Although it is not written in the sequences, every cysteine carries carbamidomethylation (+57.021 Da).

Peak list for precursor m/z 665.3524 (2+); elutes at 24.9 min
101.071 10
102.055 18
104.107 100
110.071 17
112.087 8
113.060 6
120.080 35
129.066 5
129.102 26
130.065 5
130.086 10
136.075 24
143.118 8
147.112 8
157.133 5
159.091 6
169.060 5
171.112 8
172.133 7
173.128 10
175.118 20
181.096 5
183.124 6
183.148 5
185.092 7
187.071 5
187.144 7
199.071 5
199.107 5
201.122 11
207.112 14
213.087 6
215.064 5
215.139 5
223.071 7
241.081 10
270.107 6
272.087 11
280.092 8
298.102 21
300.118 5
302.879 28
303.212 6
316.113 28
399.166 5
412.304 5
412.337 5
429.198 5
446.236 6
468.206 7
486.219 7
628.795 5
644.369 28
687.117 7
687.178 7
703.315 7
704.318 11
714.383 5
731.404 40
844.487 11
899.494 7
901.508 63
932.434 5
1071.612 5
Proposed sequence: [+42.0106]-DTGLGLSPTASLR
Confidence: 75%
Next best: none
Fragment ions: 112.09 is imm. R-NH3, 175.12 is y1, 241.08 is b2-H2O, 298.10 is b3-H2O, 316.11 is b3, 429.20 is b4, 468.21 is b5-H2O, 486.22 is b5, 644.37 is y6, 714.38 is y7-NH3, 731.40 is y7, 844.49 is y8, 901.51 is y9, 1071.61 is y11

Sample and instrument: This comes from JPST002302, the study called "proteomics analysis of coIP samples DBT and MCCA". The sample was taken from Mus musculus. The sample: treatment: anti-MCCA antibody pull-down. Protein cleavage by trypsin. MS instrument: Q Exactive | fragmentation: HCD.